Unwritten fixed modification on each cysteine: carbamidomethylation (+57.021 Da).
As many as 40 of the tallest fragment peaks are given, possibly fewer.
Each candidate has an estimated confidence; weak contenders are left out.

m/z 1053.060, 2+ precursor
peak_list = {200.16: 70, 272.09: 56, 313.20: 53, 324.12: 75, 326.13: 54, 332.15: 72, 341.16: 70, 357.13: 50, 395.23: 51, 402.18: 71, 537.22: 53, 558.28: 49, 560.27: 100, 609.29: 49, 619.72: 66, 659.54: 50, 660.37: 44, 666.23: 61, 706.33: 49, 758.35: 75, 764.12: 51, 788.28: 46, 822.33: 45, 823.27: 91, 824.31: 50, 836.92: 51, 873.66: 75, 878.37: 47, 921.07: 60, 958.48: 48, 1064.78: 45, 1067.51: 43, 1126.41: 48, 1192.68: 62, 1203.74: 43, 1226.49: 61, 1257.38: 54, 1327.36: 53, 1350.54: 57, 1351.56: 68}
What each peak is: 332.15 [y(4)], 560.27 [y(6)], 758.35 [y(8)], 1192.68 [y(12)], 1350.54 [y(14)], 341.16 [b(3)], 324.12 [b(3)-NH3], 609.29 [b(6)-NH3], 313.20 [a(3)], 200.16 [a(2) or y(2)-H2O]
Ranked matches:
* QVLALTEGTGVDYVVEVGGAK - 0.90
Molecular formula: C93H153N23O32
Monoisotopic mass: 2104.1052 Da
Bonds covered: 6 of 20

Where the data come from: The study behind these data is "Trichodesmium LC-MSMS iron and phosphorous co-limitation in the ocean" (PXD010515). organism=Trichodesmium erythraeum IMS101. The sample: strain: IMS101. Proteolytic enzyme: trypsin. Spectra from Orbitrap Fusion. Fragment m/z values are accurate only to about 0.5.